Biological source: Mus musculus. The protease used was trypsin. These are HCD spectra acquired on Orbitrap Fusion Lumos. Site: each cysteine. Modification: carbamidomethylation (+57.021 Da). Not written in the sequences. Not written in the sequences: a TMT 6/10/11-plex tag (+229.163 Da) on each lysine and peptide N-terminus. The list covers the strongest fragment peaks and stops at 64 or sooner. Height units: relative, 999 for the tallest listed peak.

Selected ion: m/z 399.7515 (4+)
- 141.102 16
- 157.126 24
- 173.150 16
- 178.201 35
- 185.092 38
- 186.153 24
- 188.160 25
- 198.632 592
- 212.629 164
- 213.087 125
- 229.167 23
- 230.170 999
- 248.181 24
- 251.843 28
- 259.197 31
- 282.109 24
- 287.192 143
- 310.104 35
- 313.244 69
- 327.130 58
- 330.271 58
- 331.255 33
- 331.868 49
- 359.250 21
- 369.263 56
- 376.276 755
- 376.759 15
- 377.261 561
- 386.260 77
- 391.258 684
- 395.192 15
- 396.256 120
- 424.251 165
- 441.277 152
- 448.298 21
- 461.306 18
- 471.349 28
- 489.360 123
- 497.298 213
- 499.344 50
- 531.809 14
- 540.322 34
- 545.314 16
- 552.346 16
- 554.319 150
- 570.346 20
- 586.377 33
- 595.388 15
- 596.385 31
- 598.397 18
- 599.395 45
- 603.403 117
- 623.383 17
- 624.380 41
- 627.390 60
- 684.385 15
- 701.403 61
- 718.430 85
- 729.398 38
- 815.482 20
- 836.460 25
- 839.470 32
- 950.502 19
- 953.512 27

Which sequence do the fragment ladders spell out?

Neutral precursor mass: 1594.977 Da, from m/z 399.7515 at charge 4+.

Reading the y ions from the C-terminus, with water plus a proton (19.018) as the start:
y1 376.276: +357.258 = K(+229.16)
y2 489.360: +113.084 = L/I
y3 603.403: +114.043 = N
y4 718.430: +115.027 = D
y5 815.482: +97.052 = P
Step from the final y ion to the whole peptide (MH+): 780.50 = an unread stretch

For the b series, read from the N-terminus and start from a proton (1.007):
b1 287.192: +286.185 = G with the terminal +229.16
b2 424.251: +137.059 = H

Joining the ladders at b 424.251 and y 815.482: 357.26 = K(+229.16)

GHKPDNIK, calculated mass 1594.976 Da, is the peptide that was matched. The steps do not tell L from I, so the letters chosen there are not shown by the ladders.

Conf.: secure, 99%
Fragment matches: internal PD-CO 185.092; b2++ 212.629; internal PD 213.087; whole tag 230.170; a1+ 259.197; b1+ 287.192; internal PDN 327.130; b5+++ 331.868; y1-NH3+ 359.250; y1+ 376.276; b3++ 391.258; a2+ 396.256; b2+ 424.251; y2-H2O+ 471.349; y2+ 489.360; b5++ 497.298; b6-H2O++ 545.314; b6++ 554.319; internal KPD 570.346; y3-NH3+ 586.377; y3+ 603.403; internal KPDN 684.385; y4-NH3+ 701.403; y4+ 718.430; y5+ 815.482